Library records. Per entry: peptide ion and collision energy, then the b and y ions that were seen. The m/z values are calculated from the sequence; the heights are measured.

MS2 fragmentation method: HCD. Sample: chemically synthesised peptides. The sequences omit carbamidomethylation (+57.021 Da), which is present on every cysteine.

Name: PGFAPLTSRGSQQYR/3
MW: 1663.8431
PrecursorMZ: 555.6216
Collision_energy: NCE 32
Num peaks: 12
155.0815 24 b2
175.1190 9 y1
302.1499 26 b3
373.1870 12 b4
491.2467 2 y8^2
541.7705 4 y9^2
598.3126 4 y10^2
646.8389 100 y11^2
682.3575 38 y12^2
738.3529 3 y6
755.8917 39 y13^2
784.4024 94 y14^2

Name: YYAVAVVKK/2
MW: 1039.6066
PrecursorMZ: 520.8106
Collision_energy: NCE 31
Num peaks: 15
147.1128 21 y1
275.2078 12 y2
327.1339 38 b2
357.7473 2 y7^2
374.2762 9 y3
398.1711 22 b3
439.2789 9 y8^2
473.3446 6 y4
497.2395 3 b4
544.3817 25 y5
568.2766 2 b5
643.4501 24 y6
667.3450 3 b6
714.4872 100 y7
877.5505 19 y8

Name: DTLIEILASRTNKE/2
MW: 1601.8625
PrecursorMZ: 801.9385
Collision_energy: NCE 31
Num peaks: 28
148.0604 3 y1
217.0819 27 b2
276.1554 16 y2
330.1660 100 b3
390.1983 5 y3
443.2500 53 b4
459.7538 1 y8^2
491.2460 7 y4
516.2958 7 y9^2
572.2926 69 b5
580.8171 13 y10^2
637.3591 28 y11^2
647.3471 12 y5
685.3767 31 b6
693.9012 16 y12^2
734.3792 40 y6
744.4250 8 y13^2
798.4608 8 b7
805.4163 83 y7
869.4979 3 b8
918.5003 81 y8
1031.5844 48 y9
1112.6310 4 b10
1160.6270 79 y10
1213.6787 3 b11
1273.7111 20 y11
1327.7216 7 b12
1386.7952 1 y12

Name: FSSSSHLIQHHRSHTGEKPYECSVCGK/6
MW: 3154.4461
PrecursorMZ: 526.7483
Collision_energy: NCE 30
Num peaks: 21
147.1128 38 y1
204.1343 41 y2
235.1077 38 b2
355.6516 9 y6^2
364.1649 97 y3
463.2333 34 y4
550.2654 91 y5
551.2449 25 y14^3
614.2784 16 y10^2
632.2893 34 y16^3
677.9756 59 y17^3
686.3402 6 b18^3
707.3105 28 y12^2
710.2960 100 y6
723.6619 44 y18^3
766.3481 22 y19^3
804.0428 25 y20^3
839.3386 38 y7
841.7375 16 y21^3
1002.4019 6 y8
1099.4547 31 y9

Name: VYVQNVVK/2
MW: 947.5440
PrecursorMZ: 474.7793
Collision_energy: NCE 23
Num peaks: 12
147.1128 6 y1
246.1812 3 y2
263.1390 40 b2
343.7134 5 y6^2
362.2074 4 b3
425.2451 7 y7^2
459.2926 4 y4
587.3511 21 y5
686.4196 100 y6
703.3774 3 b6
802.4457 1 b7
849.4828 32 y7

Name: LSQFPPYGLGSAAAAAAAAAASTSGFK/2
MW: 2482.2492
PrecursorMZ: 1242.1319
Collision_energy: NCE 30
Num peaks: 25
294.1812 2 y2
329.1819 6 b3
351.2027 3 y3
438.2347 5 y4
476.2504 2 b4
539.2824 2 y5
626.3144 7 y6
697.3515 6 y7
768.3887 7 y8
833.4192 3 b7
839.4258 7 y9
890.4407 2 b8
910.4629 7 y10
955.9839 2 y22^2
981.5000 8 y11
1003.5247 2 b9
1004.5104 100 y23^2
1052.5371 6 y12
1078.0446 2 y24^2
1123.5742 6 y13
1194.6113 8 y14
1265.6484 3 y15
1423.7175 2 y17
1480.7390 12 y18
1650.8446 5 y20

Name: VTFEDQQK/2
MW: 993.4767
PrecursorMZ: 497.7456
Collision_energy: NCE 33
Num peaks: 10
147.1128 21 y1
201.1234 38 b2
275.1714 20 y2
324.1534 3 y5^2
397.6876 7 y6^2
403.2299 16 y3
518.2569 49 y4
647.2995 64 y5
794.3679 100 y6
895.4156 52 y7

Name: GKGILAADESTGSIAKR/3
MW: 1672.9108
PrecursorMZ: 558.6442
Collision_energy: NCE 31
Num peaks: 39
175.1190 31 y1
186.1237 76 b2
243.1452 11 b3
244.1712 3 y4^2
287.6872 8 y5^2
303.2139 8 y2
316.1979 23 y6^2
356.2292 31 b4
363.7109 3 b8^2
366.7218 24 y7^2
374.2510 34 y3
410.2378 26 y8^2
428.2322 2 b9^2
469.3133 18 b5
474.7591 18 y9^2
487.3351 19 y4
532.2725 23 y10^2
540.3504 15 b6
567.7911 45 y11^2
574.3671 26 y5
594.2988 8 b13^2
603.3097 79 y12^2
611.3875 10 b7
631.3886 79 y6
650.8408 11 b14^2
659.8517 97 y13^2
716.3937 13 y14^2
726.4145 19 b8
732.4363 39 y7
744.9045 100 y15^2
819.4683 34 y8
855.4570 11 b9
942.4891 6 b10
948.5109 11 y9
1063.5378 15 y10
1134.5750 13 y11
1187.5902 3 b13
1205.6121 10 y12
1318.6962 2 y13